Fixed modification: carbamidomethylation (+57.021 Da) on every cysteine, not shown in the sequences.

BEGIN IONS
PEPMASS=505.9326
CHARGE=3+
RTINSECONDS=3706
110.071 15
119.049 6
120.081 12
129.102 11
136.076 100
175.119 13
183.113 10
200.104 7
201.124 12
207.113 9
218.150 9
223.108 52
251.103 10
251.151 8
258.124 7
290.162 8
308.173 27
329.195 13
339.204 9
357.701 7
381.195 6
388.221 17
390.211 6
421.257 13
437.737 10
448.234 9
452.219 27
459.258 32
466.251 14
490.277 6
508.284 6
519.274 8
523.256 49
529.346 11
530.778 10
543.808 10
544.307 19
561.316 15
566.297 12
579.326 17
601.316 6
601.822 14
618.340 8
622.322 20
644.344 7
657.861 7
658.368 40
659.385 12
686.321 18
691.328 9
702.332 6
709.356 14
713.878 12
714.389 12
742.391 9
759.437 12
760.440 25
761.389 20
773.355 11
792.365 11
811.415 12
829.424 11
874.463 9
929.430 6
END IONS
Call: EVGVAWIGTHHPGR (prob. 90%)
Mass error: +1.1 ppm
Matched intensity: 15%
Precursor neutral mass: 1514.776 Da
Order not shown by the fragments: E1-V2, G3-V4, G8-H10, P12-G13
Peak annotations:
mz,ion
110.071,imm. H
175.119,y1
201.124,a2
329.195,y3
381.195,y7++
437.737,y8++
466.251,y4
530.778,y9++
566.297,y10++
644.344,y12++
761.389,y7
874.463,y8
Probable co-eluting peptide: GIHISAYSYASM[+15.9949]AK/3 at m/z 505.58, with y2 218.150, b3 308.173, b4 421.257, y4 452.219, y5 523.256, b6 579.326, y6 686.321, b7 742.391, y7 773.355, b8 829.424

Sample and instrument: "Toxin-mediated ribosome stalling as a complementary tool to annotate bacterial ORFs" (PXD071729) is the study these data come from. The sample under study is from Mycobacterium tuberculosis H37Rv. Enzyme used for proteolysis: trypsin. MS instrument: Orbitrap Eclipse.